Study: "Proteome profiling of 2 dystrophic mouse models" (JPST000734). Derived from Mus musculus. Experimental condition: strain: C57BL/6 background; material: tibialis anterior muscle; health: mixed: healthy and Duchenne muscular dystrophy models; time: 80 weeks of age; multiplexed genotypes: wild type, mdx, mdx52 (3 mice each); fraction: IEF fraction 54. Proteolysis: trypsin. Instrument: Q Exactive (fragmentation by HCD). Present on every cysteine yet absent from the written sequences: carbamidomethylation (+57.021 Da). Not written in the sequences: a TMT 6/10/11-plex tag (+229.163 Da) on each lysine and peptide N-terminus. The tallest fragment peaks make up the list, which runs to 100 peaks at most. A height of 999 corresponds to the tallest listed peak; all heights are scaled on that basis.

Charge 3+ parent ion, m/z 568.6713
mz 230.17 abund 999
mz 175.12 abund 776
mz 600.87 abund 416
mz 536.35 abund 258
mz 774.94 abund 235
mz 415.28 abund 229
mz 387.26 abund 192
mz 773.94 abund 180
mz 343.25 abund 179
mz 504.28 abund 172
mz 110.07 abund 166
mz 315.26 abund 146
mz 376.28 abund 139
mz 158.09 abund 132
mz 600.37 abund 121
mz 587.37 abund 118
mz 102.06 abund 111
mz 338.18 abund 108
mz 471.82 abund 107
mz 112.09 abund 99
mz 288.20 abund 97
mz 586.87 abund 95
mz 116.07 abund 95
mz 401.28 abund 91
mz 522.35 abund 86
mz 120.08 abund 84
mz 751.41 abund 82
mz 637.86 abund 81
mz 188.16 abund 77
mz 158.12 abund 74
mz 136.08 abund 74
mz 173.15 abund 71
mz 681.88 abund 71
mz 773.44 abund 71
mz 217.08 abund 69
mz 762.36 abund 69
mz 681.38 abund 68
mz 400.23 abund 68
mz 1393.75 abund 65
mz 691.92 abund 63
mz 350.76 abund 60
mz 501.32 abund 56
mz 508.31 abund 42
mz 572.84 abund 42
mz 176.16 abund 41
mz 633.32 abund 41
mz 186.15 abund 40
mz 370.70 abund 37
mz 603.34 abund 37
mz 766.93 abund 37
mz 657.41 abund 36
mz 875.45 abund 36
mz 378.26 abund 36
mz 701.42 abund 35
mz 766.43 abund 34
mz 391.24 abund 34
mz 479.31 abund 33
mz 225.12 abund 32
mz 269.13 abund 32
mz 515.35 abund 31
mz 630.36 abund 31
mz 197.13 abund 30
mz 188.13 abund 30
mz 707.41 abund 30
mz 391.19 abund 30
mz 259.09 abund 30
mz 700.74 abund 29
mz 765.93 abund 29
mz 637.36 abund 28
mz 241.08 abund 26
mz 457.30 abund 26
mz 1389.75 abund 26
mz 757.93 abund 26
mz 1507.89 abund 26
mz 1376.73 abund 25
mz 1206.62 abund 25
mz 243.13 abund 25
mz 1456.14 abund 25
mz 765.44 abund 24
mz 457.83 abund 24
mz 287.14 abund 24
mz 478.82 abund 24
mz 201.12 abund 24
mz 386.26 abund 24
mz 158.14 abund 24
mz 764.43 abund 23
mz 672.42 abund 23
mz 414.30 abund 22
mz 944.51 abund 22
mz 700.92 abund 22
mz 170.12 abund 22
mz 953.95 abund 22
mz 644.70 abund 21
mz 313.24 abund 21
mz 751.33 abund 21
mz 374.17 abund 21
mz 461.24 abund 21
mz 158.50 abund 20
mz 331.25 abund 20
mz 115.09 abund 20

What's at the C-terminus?
Arginine, written R.

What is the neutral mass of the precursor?
1702.992 Da, from (m/z − 1.00728) × 3.

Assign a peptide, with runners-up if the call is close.
IKQ(deam)ITEEVER
Conf.: 0.99

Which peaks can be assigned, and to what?
230.17: intact tag, 175.12: y1, 415.28: b3++, 343.25: b1, 315.26: a1, 158.09: y1-NH3, 587.37: b6++ iso1, 102.06: imm(E), 471.82: b4++, 112.09: imm(R-NH3), 586.87: b6++, 522.35: b5++, 681.88: y9++ iso1, 762.36: y6, 681.38: y9++, 691.92: b8-H2O++, 350.76: b2++, 875.45: y7, 701.42: b8++ iso1, 287.14: y2-NH3, 700.92: b8++

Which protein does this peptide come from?
Mitofusin-2 (Mfn2, Q80U63), residues 419 to 428.

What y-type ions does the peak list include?
y1, y6, y7 and y9.